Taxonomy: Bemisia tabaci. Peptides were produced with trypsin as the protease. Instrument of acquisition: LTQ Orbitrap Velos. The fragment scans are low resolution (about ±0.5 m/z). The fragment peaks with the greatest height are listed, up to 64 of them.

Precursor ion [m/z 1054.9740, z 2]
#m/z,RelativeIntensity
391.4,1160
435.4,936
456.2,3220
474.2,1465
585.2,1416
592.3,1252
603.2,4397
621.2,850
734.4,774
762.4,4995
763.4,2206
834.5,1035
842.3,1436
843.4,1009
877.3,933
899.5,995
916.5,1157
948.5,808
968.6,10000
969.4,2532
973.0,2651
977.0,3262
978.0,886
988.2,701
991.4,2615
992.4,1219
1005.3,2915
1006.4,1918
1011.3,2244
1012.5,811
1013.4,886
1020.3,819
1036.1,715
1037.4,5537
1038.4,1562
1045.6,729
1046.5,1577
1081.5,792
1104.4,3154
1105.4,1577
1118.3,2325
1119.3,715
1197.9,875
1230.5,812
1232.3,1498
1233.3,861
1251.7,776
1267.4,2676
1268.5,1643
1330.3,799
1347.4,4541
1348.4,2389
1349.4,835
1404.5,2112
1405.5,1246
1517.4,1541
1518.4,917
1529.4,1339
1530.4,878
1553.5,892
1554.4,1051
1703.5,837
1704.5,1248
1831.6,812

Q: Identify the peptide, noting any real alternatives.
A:
#1 GVGVENC[+45.9877]HYLNDGLWQMK (confidence 99%)

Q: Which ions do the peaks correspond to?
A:
m/z 762.4: y6
m/z 1347.4: b12
m/z 977.0: y16^2+
m/z 1104.4: y9
m/z 1005.3: b9
m/z 1267.4: y10
m/z 991.4: y8
m/z 1348.4: b12 13C
m/z 1118.3: b10
m/z 763.4: y6 13C
m/z 1404.5: y11 or b13
m/z 1006.4: b9 13C
m/z 1268.5: y10 13C
m/z 1105.4: y9 13C
m/z 1517.4: b14
m/z 1232.3: b11
m/z 842.3: b8
m/z 592.3: y4
m/z 992.4: y8 13C
m/z 916.5: b16^2+
m/z 1554.4: y12 13C
m/z 834.5: y13^2+
m/z 877.3: y7
m/z 1518.4: b14 13C
m/z 1553.5: y12
m/z 1233.3: b11 13C
m/z 1703.5: b15
m/z 1831.6: b16
m/z 948.5: y15^2+
m/z 1330.3: b12-17
m/z 1045.6: parent-18^2+
m/z 1119.3: b10 13C
m/z 988.2: b9-17

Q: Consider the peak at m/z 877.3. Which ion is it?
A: Identity of m/z 877.3: y7 - the last 7 residues (DGLWQMK), charge 1+.